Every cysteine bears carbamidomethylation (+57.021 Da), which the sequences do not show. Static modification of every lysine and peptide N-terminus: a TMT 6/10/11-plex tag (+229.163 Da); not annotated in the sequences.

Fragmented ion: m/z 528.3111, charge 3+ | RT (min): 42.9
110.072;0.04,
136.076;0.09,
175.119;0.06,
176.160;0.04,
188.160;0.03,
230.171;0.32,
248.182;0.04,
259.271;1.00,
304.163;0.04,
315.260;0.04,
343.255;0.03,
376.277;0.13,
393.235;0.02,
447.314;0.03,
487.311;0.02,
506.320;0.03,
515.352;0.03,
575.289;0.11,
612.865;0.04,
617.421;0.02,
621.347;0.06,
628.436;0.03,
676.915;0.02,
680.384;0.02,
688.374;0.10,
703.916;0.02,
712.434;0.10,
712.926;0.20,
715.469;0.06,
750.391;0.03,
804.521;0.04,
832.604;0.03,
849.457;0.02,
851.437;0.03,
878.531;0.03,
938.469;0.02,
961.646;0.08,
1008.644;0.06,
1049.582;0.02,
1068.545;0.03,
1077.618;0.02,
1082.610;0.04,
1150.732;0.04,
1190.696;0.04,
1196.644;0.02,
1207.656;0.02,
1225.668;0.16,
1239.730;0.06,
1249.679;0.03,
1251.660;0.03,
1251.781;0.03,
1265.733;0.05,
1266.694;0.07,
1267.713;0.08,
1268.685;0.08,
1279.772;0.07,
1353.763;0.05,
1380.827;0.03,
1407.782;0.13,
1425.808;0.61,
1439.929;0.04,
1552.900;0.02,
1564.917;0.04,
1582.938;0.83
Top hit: ESELYSLRK, probability 90%
Modifications: only the fixed ones
Calculated mass: 1581.9132 Da
Precursor mass error: -1.1 ppm
Backbone bonds with an ion: 6 of 8
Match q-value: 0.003
From protein: Carbamoyl phosphate synthase pyrimidine-specific large chain (pyrAB, P25994)
Location: 503-511
Precursor neutral mass: 1581.911 Da
Annotated peaks:
376.277 y1
1008.644 y6
612.865 y8^2
575.289 b3
688.374 b4
851.437 b5
938.469 b6
1207.656 b8
515.352 y2-NH3
628.436 y3-NH3
715.469 y4-NH3
878.531 y5-NH3
136.076 imm Y
230.171 cleaved tag
Probable second peptide in the scan: YLSSLKEER (3+, m/z 528.31): y1 175.119, y2 304.163, b2 506.320, b4 680.384, y7 1077.618, b6 1150.732, y8 1190.696, b7 1279.772

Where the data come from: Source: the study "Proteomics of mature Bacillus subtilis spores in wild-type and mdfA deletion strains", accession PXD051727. The sample was sourced from Bacillus subtilis PY79. Protease for the digest: trypsin. Measured on Orbitrap Fusion.